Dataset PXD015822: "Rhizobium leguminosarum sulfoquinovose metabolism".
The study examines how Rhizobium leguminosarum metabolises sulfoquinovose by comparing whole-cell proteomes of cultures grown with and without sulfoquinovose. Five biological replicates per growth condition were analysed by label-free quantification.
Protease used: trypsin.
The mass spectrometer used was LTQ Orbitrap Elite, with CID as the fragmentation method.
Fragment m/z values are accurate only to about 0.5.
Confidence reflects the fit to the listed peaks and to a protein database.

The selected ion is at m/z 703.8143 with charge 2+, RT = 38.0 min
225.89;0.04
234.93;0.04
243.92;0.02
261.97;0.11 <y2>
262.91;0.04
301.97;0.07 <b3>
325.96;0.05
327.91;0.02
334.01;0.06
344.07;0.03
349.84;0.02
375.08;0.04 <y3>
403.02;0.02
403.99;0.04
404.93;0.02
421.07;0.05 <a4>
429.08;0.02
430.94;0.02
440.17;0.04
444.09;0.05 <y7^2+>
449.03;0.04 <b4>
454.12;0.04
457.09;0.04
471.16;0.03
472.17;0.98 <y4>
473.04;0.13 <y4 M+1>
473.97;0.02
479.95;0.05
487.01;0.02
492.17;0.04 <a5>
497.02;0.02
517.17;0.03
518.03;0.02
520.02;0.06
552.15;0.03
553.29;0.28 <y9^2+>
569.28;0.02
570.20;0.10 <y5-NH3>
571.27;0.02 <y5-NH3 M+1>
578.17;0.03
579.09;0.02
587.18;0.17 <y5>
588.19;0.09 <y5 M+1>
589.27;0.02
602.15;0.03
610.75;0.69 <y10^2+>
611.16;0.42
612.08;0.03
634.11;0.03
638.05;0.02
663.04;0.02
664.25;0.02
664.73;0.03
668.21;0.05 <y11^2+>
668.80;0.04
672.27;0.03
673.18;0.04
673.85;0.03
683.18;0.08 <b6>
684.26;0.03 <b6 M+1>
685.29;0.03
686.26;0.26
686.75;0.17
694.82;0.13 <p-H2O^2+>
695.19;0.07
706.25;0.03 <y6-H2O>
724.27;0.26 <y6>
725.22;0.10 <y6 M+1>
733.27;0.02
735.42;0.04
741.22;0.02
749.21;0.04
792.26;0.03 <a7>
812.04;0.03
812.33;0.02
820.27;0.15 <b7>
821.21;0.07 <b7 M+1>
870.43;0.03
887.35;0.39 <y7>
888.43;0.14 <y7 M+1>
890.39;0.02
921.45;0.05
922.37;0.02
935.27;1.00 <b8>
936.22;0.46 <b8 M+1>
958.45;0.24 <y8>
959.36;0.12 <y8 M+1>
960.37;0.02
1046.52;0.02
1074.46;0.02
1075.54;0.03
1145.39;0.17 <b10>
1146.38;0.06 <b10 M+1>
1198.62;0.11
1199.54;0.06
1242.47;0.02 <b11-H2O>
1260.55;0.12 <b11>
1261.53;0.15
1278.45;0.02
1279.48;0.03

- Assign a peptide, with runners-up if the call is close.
  ADDFAYHDPIDK
Confidence: confident

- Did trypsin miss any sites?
  None.

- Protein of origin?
  phosphoglucomutase (alpha-D-glucose-1,6-bisphosphate-dependent) (A4U53_05080, A0A179BG80, Rhizobium leguminosarum), residues 452 to 463; number of other genes with the same peptide: 16.